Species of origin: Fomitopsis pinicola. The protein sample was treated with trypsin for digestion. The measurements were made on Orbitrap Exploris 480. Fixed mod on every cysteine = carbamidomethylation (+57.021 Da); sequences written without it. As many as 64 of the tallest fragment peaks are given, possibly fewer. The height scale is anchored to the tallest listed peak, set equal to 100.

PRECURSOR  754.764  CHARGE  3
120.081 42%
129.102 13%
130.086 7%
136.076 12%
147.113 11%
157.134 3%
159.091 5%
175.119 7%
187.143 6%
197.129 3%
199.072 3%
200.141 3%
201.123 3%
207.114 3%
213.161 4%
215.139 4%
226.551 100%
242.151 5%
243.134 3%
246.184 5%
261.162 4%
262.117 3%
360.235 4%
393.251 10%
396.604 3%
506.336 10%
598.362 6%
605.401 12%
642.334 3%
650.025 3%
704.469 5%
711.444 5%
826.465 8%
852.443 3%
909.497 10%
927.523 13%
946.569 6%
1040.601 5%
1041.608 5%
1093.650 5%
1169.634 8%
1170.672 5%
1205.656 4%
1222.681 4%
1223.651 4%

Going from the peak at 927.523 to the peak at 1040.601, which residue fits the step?
Between the peaks lies a gap of 113.078, matching leucine or isoleucine (L/I), for which the residue mass is 113.084.

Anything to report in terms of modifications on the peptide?
No, none.

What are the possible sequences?
KLNELLDTLEFNQVVIFVK 99%

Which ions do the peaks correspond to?
147.113 y1 +K; 246.184 y2 +V; 393.251 y3 +F; 197.129 y3(2+); 506.336 y4 +I; 605.401 y5 +V; 704.469 y6 +V; 946.569 y8 +NQ; 1093.650 y9 +F; 1222.681 y10 +E; 598.362 b5; 711.444 b6 +L; 826.465 b7 +D; 927.523 b8 +T; 1040.601 b9 +L; 1169.634 b10 +E; 129.102 y1-H2O; 130.086 y1-NH3; 1205.656 y10-NH3; 909.497 b8-H2O; 187.143 internal TL-CO; 213.161 internal VI; 215.139 internal TL; 243.134 internal EL; 261.162 internal IF; 120.081 Imm-F; 1041.608 b9 isotope

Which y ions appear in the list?
y1, y2, y3, y4, y5, y6, y8, y9 and y10.